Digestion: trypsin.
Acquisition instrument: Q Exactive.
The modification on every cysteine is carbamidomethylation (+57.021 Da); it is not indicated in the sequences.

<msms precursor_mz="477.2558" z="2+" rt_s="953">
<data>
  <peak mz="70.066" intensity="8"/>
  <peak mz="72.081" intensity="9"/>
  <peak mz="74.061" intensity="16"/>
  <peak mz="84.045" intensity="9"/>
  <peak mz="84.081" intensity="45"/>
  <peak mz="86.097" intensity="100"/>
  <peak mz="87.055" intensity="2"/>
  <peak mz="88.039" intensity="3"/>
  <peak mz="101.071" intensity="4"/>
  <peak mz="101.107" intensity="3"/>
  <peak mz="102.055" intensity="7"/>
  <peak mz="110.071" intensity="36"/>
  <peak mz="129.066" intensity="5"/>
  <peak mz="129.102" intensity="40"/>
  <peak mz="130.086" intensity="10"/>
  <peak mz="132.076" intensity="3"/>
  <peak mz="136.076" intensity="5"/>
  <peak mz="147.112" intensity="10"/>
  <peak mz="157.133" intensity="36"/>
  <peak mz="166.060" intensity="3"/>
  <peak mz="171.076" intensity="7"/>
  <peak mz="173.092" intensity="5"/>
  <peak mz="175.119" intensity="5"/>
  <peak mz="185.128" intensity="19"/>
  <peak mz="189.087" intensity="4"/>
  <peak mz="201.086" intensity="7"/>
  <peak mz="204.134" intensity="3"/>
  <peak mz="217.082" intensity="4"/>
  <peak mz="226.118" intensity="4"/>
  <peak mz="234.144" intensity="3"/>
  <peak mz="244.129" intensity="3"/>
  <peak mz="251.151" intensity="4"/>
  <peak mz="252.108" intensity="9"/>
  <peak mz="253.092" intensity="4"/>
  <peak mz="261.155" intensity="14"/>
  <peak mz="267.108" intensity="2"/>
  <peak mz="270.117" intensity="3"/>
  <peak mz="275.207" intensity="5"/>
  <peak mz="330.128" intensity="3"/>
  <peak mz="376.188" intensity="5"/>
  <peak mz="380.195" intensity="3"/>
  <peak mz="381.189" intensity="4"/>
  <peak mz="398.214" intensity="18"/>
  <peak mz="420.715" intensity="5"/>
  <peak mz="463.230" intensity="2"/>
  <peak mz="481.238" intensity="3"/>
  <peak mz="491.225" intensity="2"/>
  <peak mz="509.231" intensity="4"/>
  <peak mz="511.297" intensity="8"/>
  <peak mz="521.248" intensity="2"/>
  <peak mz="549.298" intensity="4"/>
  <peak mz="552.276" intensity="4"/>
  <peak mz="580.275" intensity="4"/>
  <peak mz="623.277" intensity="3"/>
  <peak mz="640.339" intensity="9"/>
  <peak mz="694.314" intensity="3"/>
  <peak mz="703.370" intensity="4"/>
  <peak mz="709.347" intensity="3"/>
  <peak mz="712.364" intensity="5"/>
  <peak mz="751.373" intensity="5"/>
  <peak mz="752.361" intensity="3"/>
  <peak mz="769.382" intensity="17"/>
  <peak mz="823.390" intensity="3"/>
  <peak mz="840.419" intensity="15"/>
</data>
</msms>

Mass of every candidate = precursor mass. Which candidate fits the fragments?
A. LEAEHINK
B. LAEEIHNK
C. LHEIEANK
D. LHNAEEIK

LAEEIHNK, candidate B. Matches among the b and y ions: 7 for A, 9 for B, 7 for C and 6 for D.

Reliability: high
Annotation: 84.045 -> Imm-E-H2O, 84.081 -> Imm-K-NH3, 86.097 -> Imm-L/I, 87.055 -> Imm-N, 101.107 -> Imm-K, 102.055 -> Imm-E, 110.071 -> Imm-H, 129.102 -> y1-H2O, 130.086 -> y1-NH3, 147.112 -> y1, 157.133 -> a2, 173.092 -> AE-CO internal, 185.128 -> b2, 201.086 -> AE internal, 244.129 -> y2-NH3, 251.151 -> IH internal, 252.108 -> HN internal, 261.155 -> y2, 330.128 -> AEE internal, 376.188 -> y6-H2O(2+), 380.195 -> EIH internal, 381.189 -> y3-NH3, 398.214 -> y3, 420.715 -> y7(2+), 509.231 -> EEIH internal, 511.297 -> y4, 640.339 -> y5, 751.373 -> y6-H2O, 752.361 -> y6-NH3, 769.382 -> y6, 823.390 -> y7-NH3, 840.419 -> y7